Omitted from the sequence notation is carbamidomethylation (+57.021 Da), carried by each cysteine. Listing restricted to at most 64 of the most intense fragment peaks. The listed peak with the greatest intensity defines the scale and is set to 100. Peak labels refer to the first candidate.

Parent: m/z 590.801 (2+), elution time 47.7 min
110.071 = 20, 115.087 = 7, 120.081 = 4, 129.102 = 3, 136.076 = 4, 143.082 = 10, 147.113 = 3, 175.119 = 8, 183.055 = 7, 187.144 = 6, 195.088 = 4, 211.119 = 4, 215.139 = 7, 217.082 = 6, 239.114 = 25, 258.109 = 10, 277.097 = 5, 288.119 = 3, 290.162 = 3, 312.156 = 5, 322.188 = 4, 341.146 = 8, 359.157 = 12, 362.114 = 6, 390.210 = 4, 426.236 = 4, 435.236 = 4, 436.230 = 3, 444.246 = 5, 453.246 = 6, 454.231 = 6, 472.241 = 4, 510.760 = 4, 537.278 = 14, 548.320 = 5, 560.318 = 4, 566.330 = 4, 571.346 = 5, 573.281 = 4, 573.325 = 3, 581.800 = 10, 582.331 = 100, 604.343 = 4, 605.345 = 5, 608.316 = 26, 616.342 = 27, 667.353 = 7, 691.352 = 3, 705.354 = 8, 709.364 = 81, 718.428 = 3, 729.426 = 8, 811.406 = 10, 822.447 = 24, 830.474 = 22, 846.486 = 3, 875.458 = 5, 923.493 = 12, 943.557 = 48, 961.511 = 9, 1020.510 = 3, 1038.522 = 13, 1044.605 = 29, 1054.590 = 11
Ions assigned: 175.119 [y1 +R]; 322.188 [y2 +F]; 436.230 [y3 +N]; 537.278 [y4 +T]; 608.316 [y5 +A]; 709.364 [y6 +T]; 822.447 [y7 +L]; 923.493 [y8 +T]; 1038.522 [y9 +D]; 143.082 [b2 +AA]; 258.109 [b3 +D]; 359.157 [b4 +T]; 472.241 [b5 +L]; 691.352 [y6-18]; 453.246 [y8-18^2+]; 1020.510 [y9-18]; 510.760 [y9-18^2+]; 341.146 [b4-18]; 454.231 [b5-18]; 115.087 [a2]; 444.246 [a5]; 581.800 [precursor-18^2+]; 288.119 [internal-ADT]; 120.081 [Imm-F]
Sequence: AADTLTATNFR
Probability: 99%
Modifications: none
Monoisotopic mass: 1179.5884 Da
Explained intensity: 39%
Bonds covered: 9 of 10
Source protein: Latent-transforming growth factor beta-binding protein 1 (LTBP1, Q14766)
Position in protein: 389-399
Species: Homo sapiens
Neutral mass: 1179.587 Da
Stretches of unproven order: none

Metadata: Sample origin: Homo sapiens. The study characterizes the extracellular matrix of primary liver cancers (hepatocellular carcinoma and cholangiocarcinoma) by decellularizing tumor and adjacent liver tissue and profiling the matrix proteome, alongside mechanical testing. Tumor and adjacent non-tumor matrix scaffolds from patients were analyzed by label-free proteomics, some with repeat injections. The enzyme used for digestion was trypsin. Data were collected with HCD fragmentation on Orbitrap Fusion Lumos.